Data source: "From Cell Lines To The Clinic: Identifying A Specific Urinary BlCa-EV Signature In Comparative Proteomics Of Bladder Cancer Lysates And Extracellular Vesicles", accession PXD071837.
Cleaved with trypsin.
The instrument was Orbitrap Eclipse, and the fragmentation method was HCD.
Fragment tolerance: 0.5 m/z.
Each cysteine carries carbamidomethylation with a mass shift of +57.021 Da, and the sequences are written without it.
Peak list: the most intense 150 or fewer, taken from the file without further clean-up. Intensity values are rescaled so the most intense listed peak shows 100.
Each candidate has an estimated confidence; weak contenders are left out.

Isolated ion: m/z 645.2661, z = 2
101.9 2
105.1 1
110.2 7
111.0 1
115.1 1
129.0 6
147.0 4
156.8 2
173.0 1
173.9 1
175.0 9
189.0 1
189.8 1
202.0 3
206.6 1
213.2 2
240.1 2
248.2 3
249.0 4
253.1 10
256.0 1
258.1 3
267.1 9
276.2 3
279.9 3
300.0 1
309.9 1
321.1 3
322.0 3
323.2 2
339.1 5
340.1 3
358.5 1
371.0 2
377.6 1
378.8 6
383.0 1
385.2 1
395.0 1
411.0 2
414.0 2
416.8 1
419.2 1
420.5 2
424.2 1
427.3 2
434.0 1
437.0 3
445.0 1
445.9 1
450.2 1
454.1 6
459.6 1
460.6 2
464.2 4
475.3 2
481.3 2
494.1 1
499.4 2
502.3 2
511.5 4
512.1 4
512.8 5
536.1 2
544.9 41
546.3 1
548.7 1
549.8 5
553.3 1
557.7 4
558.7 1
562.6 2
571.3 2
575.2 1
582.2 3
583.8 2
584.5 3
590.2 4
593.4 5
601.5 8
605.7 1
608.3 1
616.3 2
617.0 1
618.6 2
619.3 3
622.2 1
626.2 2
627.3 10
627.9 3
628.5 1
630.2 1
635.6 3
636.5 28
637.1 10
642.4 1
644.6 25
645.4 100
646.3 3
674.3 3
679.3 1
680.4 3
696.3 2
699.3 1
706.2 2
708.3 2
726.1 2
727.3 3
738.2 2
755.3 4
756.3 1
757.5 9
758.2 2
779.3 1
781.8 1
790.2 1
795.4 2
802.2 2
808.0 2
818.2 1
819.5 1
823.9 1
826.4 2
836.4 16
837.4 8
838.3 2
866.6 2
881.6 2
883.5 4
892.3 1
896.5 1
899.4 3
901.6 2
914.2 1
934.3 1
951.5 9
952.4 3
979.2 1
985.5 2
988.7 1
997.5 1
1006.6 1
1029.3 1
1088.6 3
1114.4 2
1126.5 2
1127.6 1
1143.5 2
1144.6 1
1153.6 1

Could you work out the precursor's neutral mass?
1288.518 Da, which is the difference m/z − 1.00728 multiplied by 2.

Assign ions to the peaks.
147.0,y1
276.2,y2
464.2,y4
593.4,y5
708.3,y6
779.3,y7
836.4,y8
951.5,y9
544.9,y10++
202.0,b2
339.1,b3
454.1,b4
582.2,b6
826.4,b8
1143.5,b11
129.0,y1-H2O
321.1,b3-H2O
322.0,b3-NH3
679.3,b7-H2O
636.5,p-H2O++
110.2,imm(H)
837.4,y8 isotope
952.4,y9 isotope
1144.6,b11 isotope

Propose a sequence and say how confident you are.
SNHDGADETSEK - almost certain, 99%

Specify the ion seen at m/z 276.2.
m/z 276.2 is labelled y2, which refers to the last 2 residues (EK), charge 1+.

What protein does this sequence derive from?
Isoform 2 of Protein SET (SET, Q01105-2), residues 15 to 26.

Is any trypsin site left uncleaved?
No missed cleavages.